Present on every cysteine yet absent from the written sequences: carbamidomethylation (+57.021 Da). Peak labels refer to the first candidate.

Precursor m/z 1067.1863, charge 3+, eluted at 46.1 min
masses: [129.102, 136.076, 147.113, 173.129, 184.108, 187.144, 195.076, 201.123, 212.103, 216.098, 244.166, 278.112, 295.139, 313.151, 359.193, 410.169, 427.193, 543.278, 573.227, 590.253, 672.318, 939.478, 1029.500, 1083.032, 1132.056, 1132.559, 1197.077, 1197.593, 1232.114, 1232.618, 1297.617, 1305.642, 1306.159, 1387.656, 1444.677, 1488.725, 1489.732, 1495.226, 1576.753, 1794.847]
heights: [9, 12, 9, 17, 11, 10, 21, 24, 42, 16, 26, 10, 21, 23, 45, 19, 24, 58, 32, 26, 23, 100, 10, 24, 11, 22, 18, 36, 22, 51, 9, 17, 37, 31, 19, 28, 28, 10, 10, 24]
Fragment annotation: y1 +K 147.113, y3 +PD 359.193, y5 +PS 543.278, y6 +E 672.318, y9 +PGI 939.478, y23^2+ 1232.114, y24^2+ +F 1305.642, b2 +NP 212.103, b3 +T 313.151, b4 +N 427.193, b5 +Y 590.253, y1-H2O 129.102, b2-NH3 195.076, b3-H2O 295.139, b4-NH3 410.169, b5-NH3 573.227, a2 184.108, int TN 216.098, int NY 278.112, imm. Y 136.076, y23^2+ M+1 1232.618
First choice: NPTNYFAEVEQIAFSPAHMIPGIEPSPDK [90%]
Molecular formula: C145H215N35O45S
Calculated monoisotopic mass: 3198.5332 Da
Precursor error: +1.2 ppm
Bond coverage: 10 of 28
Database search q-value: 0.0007
Protein match: Catalase core domain-containing protein (ANN_16541, A0ABQ8SQP9)
Position in protein: 201-229
Organism: Periplaneta americana
Measured neutral mass: 3198.537 Da
Order taken from the database: N1-P2, A7-I20, P21-I23, P25-S26, P27-D28

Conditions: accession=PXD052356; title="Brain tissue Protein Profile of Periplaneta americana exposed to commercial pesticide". Source organism: Periplaneta americana. Experimental condition: material: brain tissue; treatment: commercial pesticide (Laxman Rekha). The peptides come from proteins digested with trypsin. For these measurements the instrument was Q Exactive and fragmentation was done by HCD.